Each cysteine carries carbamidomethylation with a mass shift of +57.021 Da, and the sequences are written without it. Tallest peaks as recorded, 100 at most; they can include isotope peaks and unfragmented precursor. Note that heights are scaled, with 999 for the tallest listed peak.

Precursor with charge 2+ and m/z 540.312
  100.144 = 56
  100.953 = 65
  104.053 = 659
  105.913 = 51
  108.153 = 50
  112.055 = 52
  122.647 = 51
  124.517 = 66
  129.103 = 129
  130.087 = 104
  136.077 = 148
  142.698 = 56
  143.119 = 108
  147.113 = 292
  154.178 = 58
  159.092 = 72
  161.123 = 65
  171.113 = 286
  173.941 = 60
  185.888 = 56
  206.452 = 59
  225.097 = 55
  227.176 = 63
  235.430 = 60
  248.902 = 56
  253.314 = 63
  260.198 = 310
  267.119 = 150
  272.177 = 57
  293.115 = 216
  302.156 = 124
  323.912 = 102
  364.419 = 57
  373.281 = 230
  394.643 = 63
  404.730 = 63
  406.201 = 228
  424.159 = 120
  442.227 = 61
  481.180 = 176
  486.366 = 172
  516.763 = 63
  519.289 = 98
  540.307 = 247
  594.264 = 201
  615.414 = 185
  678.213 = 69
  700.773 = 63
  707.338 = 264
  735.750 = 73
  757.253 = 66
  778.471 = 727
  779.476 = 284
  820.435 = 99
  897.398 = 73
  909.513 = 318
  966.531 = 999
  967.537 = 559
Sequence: LGMYELLLK
Conf.: firm, 99%
Could also be: none in contention
Modifications: none
Elemental formula: C51H86N10O13S
Bond coverage: 8 of 8
From protein: Inter alpha-trypsin inhibitor, heavy chain 4 (Itih4, A6X935)
Protein positions: 154-162
Organism: Mus musculus
Matched peaks:
- 104.05: Imm-M
- 129.10: y1-H2O
- 130.09: y1-NH3
- 136.08: Imm-Y
- 143.12: a2
- 147.11: y1
- 171.11: b2
- 227.18: int(LL)
- 260.20: y2
- 293.12: int(YE)
- 302.16: b3
- 373.28: y3
- 406.20: int(YEL)
- 481.18: int(GMYE)
- 486.37: y4
- 594.26: b5
- 615.41: y5
- 707.34: b6
- 778.47: y6
- 779.48: y6 isotope
- 820.44: b7
- 909.51: y7
- 966.53: y8
- 967.54: y8 isotope

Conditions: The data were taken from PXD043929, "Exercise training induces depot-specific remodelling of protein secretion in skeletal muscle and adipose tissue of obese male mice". Sample species: Mus musculus. Sample details: material: visceral (epididymal) adipose tissue explant secretome; treatment: exercise training; health: obese; medium: EX-CELL 325 PF CHO serum-free medium. Proteolytic enzyme: trypsin.